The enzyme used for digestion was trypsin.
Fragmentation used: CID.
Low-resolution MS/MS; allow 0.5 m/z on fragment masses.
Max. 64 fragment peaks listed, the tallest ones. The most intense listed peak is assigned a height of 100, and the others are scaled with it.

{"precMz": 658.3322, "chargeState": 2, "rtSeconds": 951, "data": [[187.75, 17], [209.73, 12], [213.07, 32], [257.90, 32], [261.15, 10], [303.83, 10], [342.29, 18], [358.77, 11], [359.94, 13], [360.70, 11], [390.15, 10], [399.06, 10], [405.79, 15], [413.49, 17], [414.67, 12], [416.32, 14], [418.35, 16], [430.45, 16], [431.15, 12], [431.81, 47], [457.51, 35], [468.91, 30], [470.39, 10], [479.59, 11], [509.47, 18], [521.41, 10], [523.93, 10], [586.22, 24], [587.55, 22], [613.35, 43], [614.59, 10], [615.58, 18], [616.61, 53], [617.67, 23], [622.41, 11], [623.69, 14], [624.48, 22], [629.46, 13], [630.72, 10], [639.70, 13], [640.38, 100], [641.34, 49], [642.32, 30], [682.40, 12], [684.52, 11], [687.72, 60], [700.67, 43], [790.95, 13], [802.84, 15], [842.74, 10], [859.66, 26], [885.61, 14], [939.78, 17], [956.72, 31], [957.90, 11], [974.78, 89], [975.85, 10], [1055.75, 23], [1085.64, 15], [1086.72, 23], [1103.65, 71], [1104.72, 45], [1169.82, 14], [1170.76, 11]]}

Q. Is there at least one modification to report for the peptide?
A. Modifications to report: none.

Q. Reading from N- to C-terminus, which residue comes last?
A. K = lysine.

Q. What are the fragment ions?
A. {"616.61": "y6", "687.72": "y7", "802.84": "y8", "859.66": "y9", "430.45": "y9^2+", "974.78": "y10", "1103.65": "y11", "457.51": "b4", "629.46": "b6", "700.67": "b7", "885.61": "b9", "956.72": "b10", "1055.75": "b11", "1169.82": "b12", "413.49": "y4-18", "842.74": "y9-17", "1086.72": "y11-17", "617.67": "y6 iso1", "957.90": "b10 iso1", "975.85": "y10 iso1", "1104.72": "y11 iso1", "1170.76": "b12 iso1"}

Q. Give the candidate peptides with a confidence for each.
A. VLEDGDAGQAVNK
Confidence in the match: very high
Also possible: -

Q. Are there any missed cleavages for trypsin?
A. No site was missed.